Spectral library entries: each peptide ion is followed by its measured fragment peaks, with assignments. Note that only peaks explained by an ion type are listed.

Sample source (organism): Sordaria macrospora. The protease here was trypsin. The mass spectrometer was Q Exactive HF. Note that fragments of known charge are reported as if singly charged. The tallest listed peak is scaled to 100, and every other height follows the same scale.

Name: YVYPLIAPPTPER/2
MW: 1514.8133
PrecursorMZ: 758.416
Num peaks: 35
136.076 31 imm Y
169.097 1 internal-AP
171.113 3 internal-PT-CO
175.119 12 y1
181.096 2 internal-PT-H2O
183.149 12 internal-PL-CO
199.108 2 internal-PT
199.182 6 internal-LI-CO
211.144 24 internal-PL
227.175 5 internal-LI
233.129 5 internal-YP-CO
235.144 33 a2
245.127 1 b2-H2O
261.123 6 internal-YP
263.139 29 b2
282.182 3 internal-IAP
324.228 15 internal-PLI
374.207 9 internal-YPL
395.265 12 internal-PLIA
401.213 2 y3
426.203 4 b3
487.290 6 internal-YPLI
523.252 2 b4
545.814 5 y10(2+)
599.312 4 y5
627.346 4 y11(2+)
636.337 4 b5
679.339 4 y6-NH3
696.369 100 y6
749.399 4 precursor-H2O(2+)
767.405 56 y7
880.490 28 y8
993.578 10 y9
1090.628 75 y10
1253.683 9 y11
Assignment confidence: almost certain, 99%

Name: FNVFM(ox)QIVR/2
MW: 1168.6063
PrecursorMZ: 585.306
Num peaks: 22
84.045 9 imm Q-NH3
86.097 50 imm L/I
101.072 4 imm Q
120.081 100 imm F
175.119 23 y1
186.123 9 internal-NV-CO
214.118 2 internal-NV
234.124 7 a2
245.093 12 b2-NH3
262.119 69 b2
274.187 7 y2
361.187 9 b3
387.271 4 y3
405.215 3 y6(2+)
515.332 10 y4
598.366 15 y5-CH4SO
662.368 16 y5
745.436 40 y6-CH4SO
809.434 35 y6
844.506 21 y7-CH4SO
908.498 20 y7
1022.539 2 y8
Assignment confidence: highly likely, 90%

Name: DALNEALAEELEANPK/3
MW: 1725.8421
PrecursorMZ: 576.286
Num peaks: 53
129.102 18 y1-H2O
130.087 11 y1-NH3
147.113 18 y1
157.135 8 internal-AL-CO
159.077 30 a2
173.093 13 internal-EA-CO
183.077 4 internal-EA-H2O
185.129 9 internal-AL
187.071 29 b2
201.087 33 internal-EA
212.104 4 internal-NP
215.139 12 internal-EL-CO
216.098 4 internal-NE-CO
225.124 9 internal-EL-H2O
226.083 3 internal-NE-H2O
226.155 14 y2-H2O
228.135 4 internal-LN
241.083 9 internal-EE-H2O
243.135 16 internal-EL
244.093 28 internal-NE
244.166 91 y2
259.093 10 internal-EE
297.120 13 internal-NEA-H2O
300.157 14 b3
314.171 8 internal-EAL
315.129 38 internal-NEA
330.130 10 internal-AEE
341.183 14 y3-NH3
357.177 10 internal-LNE
358.208 33 y3
412.222 4 y4-NH3
414.200 4 b4
428.216 17 internal-ALNE
429.247 66 y4
443.216 4 internal-LAEE
526.218 4 b5-NH3
540.280 20 y5-H2O
543.243 18 b5
558.289 100 y5
597.253 21 b6-NH3
614.278 34 b6
671.374 83 y6
710.331 17 b7-NH3
727.363 17 b7
781.365 4 b8-NH3
782.401 17 y7-H2O
798.398 11 b8
800.416 62 y7
911.444 14 y8-H2O
927.440 3 b9
929.455 43 y8
1000.495 41 y9
1113.581 10 y10
Assignment confidence: almost certain, 99%